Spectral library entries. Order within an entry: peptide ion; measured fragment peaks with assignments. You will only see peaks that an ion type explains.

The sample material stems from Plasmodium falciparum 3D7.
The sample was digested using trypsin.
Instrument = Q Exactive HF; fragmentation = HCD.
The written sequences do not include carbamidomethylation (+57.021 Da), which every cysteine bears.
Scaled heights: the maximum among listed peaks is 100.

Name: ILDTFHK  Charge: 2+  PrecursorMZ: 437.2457
<pre>
[84.081,18] Imm-K-NH3
[86.097,100] Imm-L/I
[110.072,35] Imm-H
[120.081,8] Imm-F
[129.102,18] y1-H2O
[130.086,6] y1-NH3
[147.112,8] y1
[199.180,14] a2
[227.177,2] b2
[266.161,6] y2-H2O
[284.172,9] y2
[285.135,2] int(FH)
[431.241,2] y3
[532.285,4] y4
[629.304,2] y5-H2O
[647.308,8] y5
[760.398,4] y6
</pre>
Estimated confidence: near certain, 99%

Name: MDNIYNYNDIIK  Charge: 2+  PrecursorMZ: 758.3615
<pre>
[129.102,50] y1-H2O
[130.086,22] y1-NH3
[136.075,61] Imm-Y
[147.112,52] y1
[219.081,18] a2
[247.074,66] b2
[260.196,18] y2
[343.163,26] int(DNI)
[361.115,100] b3
[393.139,13] int(YND)
[507.182,26] int(NYND)
[602.349,24] y5
[765.413,17] y6
[879.453,28] y7
[1042.514,58] y8
</pre>
Estimated confidence: near certain, 99%

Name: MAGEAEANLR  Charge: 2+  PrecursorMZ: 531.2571
<pre>
[84.045,24] Imm-E-H2O
[86.097,100] Imm-L/I
[87.056,12] Imm-N
[102.056,22] Imm-E
[104.053,80] Imm-M
[112.087,13] Imm-R-NH3
[158.094,10] y1-NH3
[175.090,74] a2
[175.119,66] y1
[203.085,23] b2
[258.107,12] int(AGE)
[260.107,15] b3
[473.285,36] y4
[602.326,22] y5
[673.359,55] y6
[859.430,72] y8
[930.465,28] y9
</pre>
Estimated confidence: near certain, 99%